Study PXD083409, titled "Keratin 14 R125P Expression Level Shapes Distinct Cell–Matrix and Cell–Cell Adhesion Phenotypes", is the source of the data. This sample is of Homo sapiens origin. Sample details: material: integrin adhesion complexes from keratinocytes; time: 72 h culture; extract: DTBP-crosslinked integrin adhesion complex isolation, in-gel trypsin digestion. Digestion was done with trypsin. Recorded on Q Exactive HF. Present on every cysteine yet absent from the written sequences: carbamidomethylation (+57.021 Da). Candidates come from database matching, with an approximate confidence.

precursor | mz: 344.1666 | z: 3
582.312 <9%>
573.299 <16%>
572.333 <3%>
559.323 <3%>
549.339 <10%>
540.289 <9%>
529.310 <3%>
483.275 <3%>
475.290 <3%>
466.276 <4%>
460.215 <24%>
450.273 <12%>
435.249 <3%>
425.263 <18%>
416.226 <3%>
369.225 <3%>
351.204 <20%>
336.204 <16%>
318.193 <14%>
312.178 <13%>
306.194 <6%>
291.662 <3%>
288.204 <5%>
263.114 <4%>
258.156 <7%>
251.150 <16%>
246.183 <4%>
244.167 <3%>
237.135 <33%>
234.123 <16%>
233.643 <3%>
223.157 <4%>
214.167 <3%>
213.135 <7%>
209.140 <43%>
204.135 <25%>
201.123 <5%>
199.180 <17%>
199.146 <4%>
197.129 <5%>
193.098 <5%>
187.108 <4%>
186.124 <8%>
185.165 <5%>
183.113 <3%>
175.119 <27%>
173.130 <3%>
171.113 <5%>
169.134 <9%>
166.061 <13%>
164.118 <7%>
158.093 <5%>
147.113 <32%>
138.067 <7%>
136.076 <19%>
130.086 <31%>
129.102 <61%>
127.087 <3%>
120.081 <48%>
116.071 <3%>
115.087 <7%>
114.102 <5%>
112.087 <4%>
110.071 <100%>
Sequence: MEVMDLHR
Match confidence: 55%
Not ruled out: LSEYNGYGK, 5%; anything else, 40%
Peak annotations (top candidate):
| m/z | ion |
|---|---|
| 110.071 | immonium H |
| 112.087 | immonium R-NH3 |
| 158.093 | y1-NH3 |
| 175.119 | y1 |
| 213.135 | y3++ |
| 312.178 | y2 |
| 425.263 | y3 |
| 540.289 | y4 |